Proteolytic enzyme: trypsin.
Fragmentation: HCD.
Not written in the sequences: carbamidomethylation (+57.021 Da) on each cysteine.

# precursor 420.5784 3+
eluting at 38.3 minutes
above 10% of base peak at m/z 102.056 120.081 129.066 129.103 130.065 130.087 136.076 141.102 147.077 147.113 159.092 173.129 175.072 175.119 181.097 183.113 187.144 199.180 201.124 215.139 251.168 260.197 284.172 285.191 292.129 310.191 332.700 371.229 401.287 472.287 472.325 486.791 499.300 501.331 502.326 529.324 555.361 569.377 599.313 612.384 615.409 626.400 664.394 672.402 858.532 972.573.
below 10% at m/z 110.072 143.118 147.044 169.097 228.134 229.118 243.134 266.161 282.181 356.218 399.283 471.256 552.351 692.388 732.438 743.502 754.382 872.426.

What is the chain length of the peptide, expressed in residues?
The peptide is 11 residues long.

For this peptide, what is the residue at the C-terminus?
Lysine, written K.

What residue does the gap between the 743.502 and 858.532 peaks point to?
With a residue mass of 115.027, aspartate (D) matches the gap of 115.030.

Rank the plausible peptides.
SSINDKIIELK
Probability correct: 0.99
Also possible: none

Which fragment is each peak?
mz,ion
147.113,y1+
260.197,y2+
502.326,y4+
615.409,y5+
743.502,y6+
858.532,y7+
972.573,y8+
486.791,y8++
175.072,b2+
129.103,y1-H2O+
130.087,y1-NH3+
371.229,y3-H2O+
147.077,a2+
102.056,immonium E
Likely also present: RKPFYPALIR [z=3] - y1+ 175.119, y3+ 401.287, y4+ 472.325, b4+ 529.324, y5+ 569.377, b5+ 692.388, y6+ 732.438